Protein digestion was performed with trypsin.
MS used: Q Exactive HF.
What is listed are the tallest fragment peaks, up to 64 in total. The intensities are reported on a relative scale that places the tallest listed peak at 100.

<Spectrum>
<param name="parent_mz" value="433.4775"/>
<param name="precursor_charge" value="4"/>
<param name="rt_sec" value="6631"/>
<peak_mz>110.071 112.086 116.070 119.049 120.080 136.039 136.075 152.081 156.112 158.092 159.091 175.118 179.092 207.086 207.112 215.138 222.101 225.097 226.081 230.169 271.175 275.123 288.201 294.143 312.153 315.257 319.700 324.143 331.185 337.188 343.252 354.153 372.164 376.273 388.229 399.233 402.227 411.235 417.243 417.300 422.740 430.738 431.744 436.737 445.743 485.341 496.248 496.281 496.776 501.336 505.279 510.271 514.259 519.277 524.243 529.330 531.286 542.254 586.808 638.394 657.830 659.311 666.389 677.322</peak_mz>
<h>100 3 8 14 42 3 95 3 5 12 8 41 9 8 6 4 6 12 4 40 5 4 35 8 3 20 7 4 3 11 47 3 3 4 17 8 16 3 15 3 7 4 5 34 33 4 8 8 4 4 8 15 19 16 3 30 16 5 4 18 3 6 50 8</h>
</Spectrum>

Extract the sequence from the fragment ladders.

The precursor m/z of 433.4775 at charge 4+ translates to a neutral mass of 1729.881 Da.

y-ion series, C-terminus onward, starting at 19.018 (water plus a proton):
y1 175.118: +156.100 = R
y2 288.201: +113.083 = L/I
y3 417.243: +129.042 = E
y4 531.286: +114.043 = N
From the final y ion to the full peptide (MH+): 1199.60 = a stretch that the mass alone does not identify

b ions, from the N-terminus, starting at a proton (1.007):
b1 343.252: +342.245 = L/I with the terminal +229.16
b2 529.330: +186.078 = W
b3 666.389: +137.059 = H

Given the precursor mass, the b ion at 666.389 and the y ion at 531.286 break bonds that are 534.22 apart: a stretch that the mass alone does not identify

Reading, N- to C-terminus: [TMT6plex]-LWH(534.22 Da)NELR (unresolved stretches are given as masses). I and L are not distinguished.

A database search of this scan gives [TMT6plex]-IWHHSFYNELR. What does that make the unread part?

The gap of 534.22 is HSFY, calculated 534.223.
Its calculated mass is 1729.889 Da, and the precursor gives 1729.881.

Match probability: 99%
Marked peaks: Imm-H at 110.071, Imm-R-NH3 at 112.086, Imm-F at 120.080, Imm-Y at 136.075, y1-NH3 at 158.092, Imm-W at 159.091, y1 at 175.118, HS-H2O internal at 207.086, HS internal at 225.097, cleaved tag at 230.169, y2-NH3 at 271.175, HH internal at 275.123, y2 at 288.201, a1 at 315.257, WH internal at 324.143, b1 at 343.252, HSF-H2O internal at 354.153, HSF internal at 372.164, y3-H2O at 399.233, b4++ at 402.227, y3 at 417.243, b5-H2O++ at 436.737, b5++ at 445.743, a2 at 501.336, b6-H2O++ at 510.271, y4-NH3 at 514.259, b6++ at 519.277, b2 at 529.330, y4 at 531.286, a3 at 638.394, b8++ at 657.830, b3 at 666.389, y5-NH3 at 677.322